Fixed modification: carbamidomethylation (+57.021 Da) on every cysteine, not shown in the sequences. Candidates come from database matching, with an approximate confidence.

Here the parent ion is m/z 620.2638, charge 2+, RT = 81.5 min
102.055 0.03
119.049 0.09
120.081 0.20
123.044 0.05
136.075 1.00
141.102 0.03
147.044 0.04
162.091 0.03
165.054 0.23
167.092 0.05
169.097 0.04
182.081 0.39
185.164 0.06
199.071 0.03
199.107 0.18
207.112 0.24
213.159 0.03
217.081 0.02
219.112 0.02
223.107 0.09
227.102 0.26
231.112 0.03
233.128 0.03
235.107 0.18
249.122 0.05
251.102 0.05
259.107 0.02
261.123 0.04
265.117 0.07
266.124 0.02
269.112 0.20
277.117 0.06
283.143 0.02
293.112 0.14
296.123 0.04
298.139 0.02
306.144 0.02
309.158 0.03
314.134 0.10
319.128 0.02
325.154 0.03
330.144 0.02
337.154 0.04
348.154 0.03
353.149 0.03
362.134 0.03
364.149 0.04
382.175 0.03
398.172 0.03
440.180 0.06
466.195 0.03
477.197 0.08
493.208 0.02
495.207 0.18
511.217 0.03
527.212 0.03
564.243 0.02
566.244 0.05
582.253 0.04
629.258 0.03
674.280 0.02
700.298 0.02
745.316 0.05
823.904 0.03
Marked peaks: {"136.075": "immonium Y", "182.081": "y1", "227.102": "int. PE", "207.112": "a2", "120.081": "immonium F", "269.112": "y2", "199.107": "int. PE-CO", "495.207": "y4", "235.107": "b2", "293.112": "int. YE", "314.134": "int. PES", "477.197": "y4-H2O", "265.117": "int. YE-CO", "440.180": "int. YEF", "277.117": "int. EF", "745.316": "b6", "249.122": "int. EF-CO", "251.102": "y2-H2O", "566.244": "y5", "364.149": "int. AYE", "169.097": "int. AP", "296.123": "int. PES-H2O", "141.102": "int. AP-CO", "102.055": "immonium E", "511.217": "int. AYEF", "527.212": "b4", "199.071": "int. ES-H2O", "348.154": "int. EFA", "398.172": "b3", "219.112": "int. FA", "217.081": "int. ES", "259.107": "int. EF-H2O", "330.144": "int. EFA-H2O", "298.139": "int. APE", "674.280": "b5"}
Peptide call: YAYEFAPESY
Chance of being right: 99%
Not ruled out: none
Elemental formula: C60H74N10O19 | Monoisotopic mass: 1238.5132 Da | Error: -0.1 ppm | Matched intensity: 77% | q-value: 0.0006 | From protein: Sigma non-opioid intracellular receptor 1 (Bm6239, A0A0I9R306) | Position in protein: 187-196 | Protein's organism: Brugia malayi | Termini: one end was not made by the enzyme | Order not fixed by the main ion series: Y1-A2, P7-E8

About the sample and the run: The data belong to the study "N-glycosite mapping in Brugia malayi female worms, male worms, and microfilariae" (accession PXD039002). The sample was prepared from Brugia malayi. Sample details: material: microfilariae; time: microfilariae; treatment: PNGase F deglycosylation in 18O water; extract: total tryptic peptides (no enrichment). The digestion used trypsin. The mass spectrometer used was Q Exactive, with HCD as the fragmentation method.